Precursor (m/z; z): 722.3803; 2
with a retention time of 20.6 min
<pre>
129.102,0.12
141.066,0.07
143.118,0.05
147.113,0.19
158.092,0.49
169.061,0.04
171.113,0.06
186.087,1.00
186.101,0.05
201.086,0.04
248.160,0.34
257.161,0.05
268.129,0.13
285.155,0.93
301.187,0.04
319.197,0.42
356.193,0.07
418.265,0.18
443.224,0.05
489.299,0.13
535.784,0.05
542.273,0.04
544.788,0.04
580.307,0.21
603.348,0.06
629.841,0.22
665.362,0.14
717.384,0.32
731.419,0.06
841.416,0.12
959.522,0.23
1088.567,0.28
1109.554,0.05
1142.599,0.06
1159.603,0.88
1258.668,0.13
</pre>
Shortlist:
#1 NAVAEK(gg)NNAVATK 99%
PTMs: a diglycine remnant of ubiquitin on K6; Chemical formula: C59H102N20O22; Calculated monoisotopic mass: 1442.7478 Da; Mass error: -1.2 ppm; Bond coverage: 12 of 12; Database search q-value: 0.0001; Taxon: Mus musculus; Neutral mass: 1442.746 Da
Marked peaks: y1 (147.113); y2 (248.160); y3 (319.197); y4 (418.265); y5 (489.299); y6 (603.348); y7 (717.384); y8 (959.522); y9 (1088.567); y9²⁺ (544.788); y10 (1159.603); y10²⁺ (580.307); y11 (1258.668); y11²⁺ (629.841); y12²⁺ (665.362); b2 (186.087); b3 (285.155); b4 (356.193); b7 (841.416); y1-H2O (129.102); y3-H2O (301.187); y9-H2O²⁺ (535.784); b2-NH3 (169.061); b3-NH3 (268.129); a2 (158.092); a3 (257.161); AV-CO internal (143.118); AV internal (171.113); AE internal (201.086); AEK(gg) internal (443.224)

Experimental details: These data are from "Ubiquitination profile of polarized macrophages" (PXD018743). The sample originates from Mus musculus. Sample conditions: material: macrophages; treatment: vehicle (PBS); extract: K-ε-GG ubiquitin remnant peptide enrichment. Digestion protease: trypsin. Fragmentation was carried out by HCD, with Q Exactive as the instrument.